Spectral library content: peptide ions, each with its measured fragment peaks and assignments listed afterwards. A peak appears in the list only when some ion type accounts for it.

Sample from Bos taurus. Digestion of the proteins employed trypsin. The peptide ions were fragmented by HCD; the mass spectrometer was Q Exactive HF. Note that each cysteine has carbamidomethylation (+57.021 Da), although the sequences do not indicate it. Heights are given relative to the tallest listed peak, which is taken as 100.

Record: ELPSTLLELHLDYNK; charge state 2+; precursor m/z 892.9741
147.1124 39 y1
215.1386 100 a2
225.1234 14 b2-18
243.1338 29 b2
244.1329 13 y2-17
261.1564 35 y2
268.1295 40 PST-18 internal
286.1386 20 PST internal
399.2243 40 LPST internal
424.2202 41 y3
512.3077 16 PSTLL internal
539.2452 38 y4
623.3355 14 b6-18
641.3516 36 b6
652.3350 18 y5
754.4384 16 b7
771.9122 83 y13^2
789.3872 50 y6
884.4729 18 p-17^2
902.4702 38 y7
1031.5190 36 y8
1127.5660 17 y9-17
1144.5900 48 y9
1257.6804 31 y10
1361.7173 13 b12
1542.8014 50 y13
Assignment confidence: confident

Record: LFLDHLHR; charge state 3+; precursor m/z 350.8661
175.1190 97 y1
233.1648 100 a2
261.1602 14 b2
281.6645 17 y4^2
312.1789 54 y2
366.1764 20 LDH internal
425.2625 50 y3
562.3207 39 y4
677.3467 63 y5
Assignment confidence: confident

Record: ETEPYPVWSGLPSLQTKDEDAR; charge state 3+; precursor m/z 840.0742
159.0917 10 imm. W
167.0815 8 PS-18 internal
169.1334 27 PV-28 internal
175.1187 6 y1
185.0919 12 PS internal
197.1284 19 PV internal
203.1024 9 a2
209.0926 5 EP-18 internal
213.0869 38 b2-18
227.1024 21 EP internal
231.0974 11 b2
233.1283 82 PY-28 internal
246.1559 100 y2
261.1233 31 PY internal
331.1384 6 WSG internal
342.1295 26 b3-18
358.1768 8 PYP internal
360.1393 10 b3
361.1828 7 y3
383.2089 13 PVW internal
439.1820 21 b4-18
444.2239 6 WSGL internal
457.2473 11 PYPV internal
470.2405 8 PVWS internal
490.2260 18 y4
527.2604 8 PVWSG internal
602.2444 10 b5-18
605.2510 12 y5
630.3146 23 y11^2
640.3453 21 PVWSGL internal
715.3639 10 y13^2
758.8837 23 y14^2
834.3946 8 y7
851.9228 36 y15^2
901.4581 7 y16^2
949.9848 67 y17^2
962.4493 6 y8
1031.5237 6 y18^2
1080.0411 20 y19^2
1259.6210 69 y11
1429.7257 8 y13
1516.7643 9 y14
1702.8303 5 y15
Assignment confidence: confident